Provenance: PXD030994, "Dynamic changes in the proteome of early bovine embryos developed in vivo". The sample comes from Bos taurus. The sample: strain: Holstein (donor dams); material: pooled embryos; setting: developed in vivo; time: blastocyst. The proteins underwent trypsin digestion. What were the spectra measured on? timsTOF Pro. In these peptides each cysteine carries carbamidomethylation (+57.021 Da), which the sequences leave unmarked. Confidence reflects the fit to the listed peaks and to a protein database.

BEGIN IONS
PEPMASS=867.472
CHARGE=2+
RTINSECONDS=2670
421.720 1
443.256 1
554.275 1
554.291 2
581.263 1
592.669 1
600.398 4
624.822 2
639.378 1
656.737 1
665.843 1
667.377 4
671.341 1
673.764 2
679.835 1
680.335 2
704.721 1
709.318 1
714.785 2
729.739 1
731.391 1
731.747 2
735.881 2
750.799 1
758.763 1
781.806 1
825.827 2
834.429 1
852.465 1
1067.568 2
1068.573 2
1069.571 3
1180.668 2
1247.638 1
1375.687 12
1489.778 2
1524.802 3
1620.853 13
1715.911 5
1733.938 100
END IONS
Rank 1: LPQSQLSHQDLQLVK
Conf.: 90%
Modified residues: none | Chemical formula: C76H128N22O24 | Calculated mass: 1732.9472 Da | Matched intensity: 77% | Bond coverage: 6 of 14 | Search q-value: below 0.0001 | Protein: Ribosomal protein S6 kinase (RPS6KA1, A0AAA9SJ92) | Residues: 714-728 | Taxon: Bos taurus | Measured neutral mass: 1732.929 Da | Residues the ladder does not order: P2-Q5, S7-D10, L13-K15
Annotated peaks: b5 = 554.291, y5 = 600.398, a6 = 639.378, b6 = 667.377, b12-NH3++ = 679.835, b12-NH3++ M+1 = 680.335, b13-H2O++ = 735.881, y9 = 1067.568, y9 M+1 = 1068.573, y10 = 1180.668, b11 = 1247.638, b12 = 1375.687, y14 = 1620.853, precursor = 1733.938